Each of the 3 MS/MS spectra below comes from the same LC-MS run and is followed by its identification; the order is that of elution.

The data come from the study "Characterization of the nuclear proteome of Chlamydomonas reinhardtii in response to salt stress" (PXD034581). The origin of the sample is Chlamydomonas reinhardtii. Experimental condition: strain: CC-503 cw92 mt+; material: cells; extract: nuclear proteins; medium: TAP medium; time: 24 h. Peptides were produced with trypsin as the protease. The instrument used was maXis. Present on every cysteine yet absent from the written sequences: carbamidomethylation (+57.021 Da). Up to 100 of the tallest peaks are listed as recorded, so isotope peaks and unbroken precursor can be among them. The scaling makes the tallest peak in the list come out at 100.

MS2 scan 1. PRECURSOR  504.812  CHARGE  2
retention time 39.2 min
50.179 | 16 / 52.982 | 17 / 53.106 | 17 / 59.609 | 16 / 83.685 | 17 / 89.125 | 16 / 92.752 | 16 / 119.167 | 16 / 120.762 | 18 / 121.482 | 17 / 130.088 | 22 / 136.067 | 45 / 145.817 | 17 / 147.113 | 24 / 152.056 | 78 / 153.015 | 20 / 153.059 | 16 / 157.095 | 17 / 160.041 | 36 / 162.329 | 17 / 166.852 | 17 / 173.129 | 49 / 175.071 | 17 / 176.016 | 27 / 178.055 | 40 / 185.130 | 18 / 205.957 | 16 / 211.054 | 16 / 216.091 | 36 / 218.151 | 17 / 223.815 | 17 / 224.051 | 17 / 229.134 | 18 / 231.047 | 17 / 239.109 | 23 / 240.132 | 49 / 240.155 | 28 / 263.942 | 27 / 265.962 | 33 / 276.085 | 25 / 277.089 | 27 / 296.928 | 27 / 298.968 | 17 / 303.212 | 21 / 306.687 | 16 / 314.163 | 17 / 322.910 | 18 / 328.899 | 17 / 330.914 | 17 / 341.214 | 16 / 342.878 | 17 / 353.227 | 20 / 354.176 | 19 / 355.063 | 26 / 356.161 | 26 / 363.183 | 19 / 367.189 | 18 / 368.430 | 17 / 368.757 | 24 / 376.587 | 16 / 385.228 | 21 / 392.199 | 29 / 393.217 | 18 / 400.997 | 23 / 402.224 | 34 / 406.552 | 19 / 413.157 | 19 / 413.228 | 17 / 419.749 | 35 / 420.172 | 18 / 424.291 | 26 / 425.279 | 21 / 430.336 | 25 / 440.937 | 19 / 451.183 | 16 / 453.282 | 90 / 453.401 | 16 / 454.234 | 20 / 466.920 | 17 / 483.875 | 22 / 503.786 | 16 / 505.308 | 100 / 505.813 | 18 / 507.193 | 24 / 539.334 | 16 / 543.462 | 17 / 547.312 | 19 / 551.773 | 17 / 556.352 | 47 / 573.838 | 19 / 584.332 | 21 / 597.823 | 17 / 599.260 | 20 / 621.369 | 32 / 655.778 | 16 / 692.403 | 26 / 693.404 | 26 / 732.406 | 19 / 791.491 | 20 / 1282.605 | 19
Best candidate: GGPKLPAAVAK (probable, 90%)
PTMs: none
Calculated mass: 1007.6128 Da
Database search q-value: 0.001
Stretches of unproven order: G1-L5, P6-A7
What each peak is: [(130.088, "y1-NH3"), (147.113, "y1"), (218.151, "y2"), (453.282, "b5"), (556.352, "y6"), (621.369, "b7"), (692.403, "b8"), (791.491, "b9")]

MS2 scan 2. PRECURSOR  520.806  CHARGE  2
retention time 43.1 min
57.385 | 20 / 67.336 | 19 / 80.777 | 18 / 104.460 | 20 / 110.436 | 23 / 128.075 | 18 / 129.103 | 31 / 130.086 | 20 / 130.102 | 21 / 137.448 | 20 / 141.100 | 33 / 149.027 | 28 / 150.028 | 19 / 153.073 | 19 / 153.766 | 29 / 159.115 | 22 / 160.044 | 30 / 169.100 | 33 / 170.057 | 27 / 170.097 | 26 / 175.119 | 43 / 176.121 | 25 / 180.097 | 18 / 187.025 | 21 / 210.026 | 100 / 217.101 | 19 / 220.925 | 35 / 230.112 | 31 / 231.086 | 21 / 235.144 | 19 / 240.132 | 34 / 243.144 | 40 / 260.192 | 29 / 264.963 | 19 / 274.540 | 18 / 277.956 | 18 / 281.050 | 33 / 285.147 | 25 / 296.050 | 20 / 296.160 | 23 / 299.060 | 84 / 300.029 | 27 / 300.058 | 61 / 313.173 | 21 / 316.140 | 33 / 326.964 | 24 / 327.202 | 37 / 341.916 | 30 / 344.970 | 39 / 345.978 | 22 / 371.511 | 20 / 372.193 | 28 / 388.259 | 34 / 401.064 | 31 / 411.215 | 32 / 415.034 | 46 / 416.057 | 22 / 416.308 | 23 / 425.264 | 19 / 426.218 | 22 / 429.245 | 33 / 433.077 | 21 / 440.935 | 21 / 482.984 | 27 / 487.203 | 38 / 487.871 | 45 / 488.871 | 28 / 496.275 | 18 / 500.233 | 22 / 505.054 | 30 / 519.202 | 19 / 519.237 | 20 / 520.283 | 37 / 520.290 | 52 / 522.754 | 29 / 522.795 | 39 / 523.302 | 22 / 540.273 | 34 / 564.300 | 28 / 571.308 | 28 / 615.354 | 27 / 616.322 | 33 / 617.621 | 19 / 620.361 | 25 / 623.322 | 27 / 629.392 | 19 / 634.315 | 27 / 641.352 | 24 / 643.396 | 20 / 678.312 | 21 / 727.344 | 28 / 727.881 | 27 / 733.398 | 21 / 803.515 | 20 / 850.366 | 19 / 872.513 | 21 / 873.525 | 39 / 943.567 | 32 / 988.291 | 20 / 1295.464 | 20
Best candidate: PAAATQLQLK (probable, 90%)
PTMs: none
Calculated mass: 1039.6026 Da
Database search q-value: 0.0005
Stretches of unproven order: A4-T5, L9-K10
What each peak is: [(129.103, "y1-H2O"), (130.086, "y1-NH3"), (141.100, "a2"), (169.100, "b2"), (240.132, "b3"), (260.192, "y2"), (388.259, "y3"), (540.273, "b6"), (629.392, "y5"), (872.513, "y8"), (943.567, "y9")]

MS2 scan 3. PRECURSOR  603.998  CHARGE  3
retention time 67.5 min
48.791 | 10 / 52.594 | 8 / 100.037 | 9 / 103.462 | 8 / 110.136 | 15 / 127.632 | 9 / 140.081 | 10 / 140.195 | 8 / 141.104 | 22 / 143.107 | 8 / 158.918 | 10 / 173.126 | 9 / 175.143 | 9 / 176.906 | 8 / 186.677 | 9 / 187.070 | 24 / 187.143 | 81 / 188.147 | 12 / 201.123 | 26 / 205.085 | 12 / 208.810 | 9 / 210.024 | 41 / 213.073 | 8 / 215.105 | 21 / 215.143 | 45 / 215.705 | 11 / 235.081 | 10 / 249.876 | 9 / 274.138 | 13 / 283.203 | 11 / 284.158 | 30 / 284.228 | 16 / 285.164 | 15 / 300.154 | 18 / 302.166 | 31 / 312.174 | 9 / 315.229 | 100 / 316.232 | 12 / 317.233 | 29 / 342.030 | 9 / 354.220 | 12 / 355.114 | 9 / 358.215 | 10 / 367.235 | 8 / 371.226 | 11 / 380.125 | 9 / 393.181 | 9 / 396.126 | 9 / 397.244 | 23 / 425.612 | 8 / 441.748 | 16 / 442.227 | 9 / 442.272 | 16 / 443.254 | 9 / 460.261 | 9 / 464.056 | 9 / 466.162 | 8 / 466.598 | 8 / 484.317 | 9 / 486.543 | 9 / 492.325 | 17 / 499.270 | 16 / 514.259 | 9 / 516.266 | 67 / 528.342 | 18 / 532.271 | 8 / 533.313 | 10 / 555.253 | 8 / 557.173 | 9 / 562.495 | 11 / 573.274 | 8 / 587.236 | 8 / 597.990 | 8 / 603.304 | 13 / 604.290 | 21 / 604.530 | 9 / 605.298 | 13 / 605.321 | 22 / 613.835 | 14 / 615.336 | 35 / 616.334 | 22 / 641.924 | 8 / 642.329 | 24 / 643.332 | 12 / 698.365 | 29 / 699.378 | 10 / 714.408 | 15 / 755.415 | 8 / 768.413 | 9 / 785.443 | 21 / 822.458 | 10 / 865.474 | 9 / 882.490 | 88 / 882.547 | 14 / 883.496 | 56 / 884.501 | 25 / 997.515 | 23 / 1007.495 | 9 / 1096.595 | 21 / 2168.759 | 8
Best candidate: TLSLLGEVDPAVVGHFR (confident, 99%)
PTMs: none
Calculated mass: 1808.9785 Da
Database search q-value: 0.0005
Stretches of unproven order: T1-L2, G6-E7, G14-R17
What each peak is: [(187.143, "a2"), (188.147, "a2 13C"), (215.143, "b2"), (284.158, "b3-H2O"), (300.154, "LGE internal"), (302.166, "b3"), (367.235, "PAVV internal"), (371.226, "SLLG internal"), (397.244, "b4-H2O"), (441.748, "y8^2"), (442.227, "y3-NH3"), (499.270, "y9^2"), (516.266, "y4"), (528.342, "b5"), (597.990, "prec-H2O^3"), (615.336, "y5"), (616.334, "y5 13C"), (698.365, "y13^2"), (714.408, "b7"), (768.413, "y7-NH3"), (785.443, "y7"), (865.474, "y8-NH3"), (882.490, "y8"), (883.496, "y8 13C"), (884.501, "y8 13C2"), (997.515, "y9"), (1096.595, "b11")]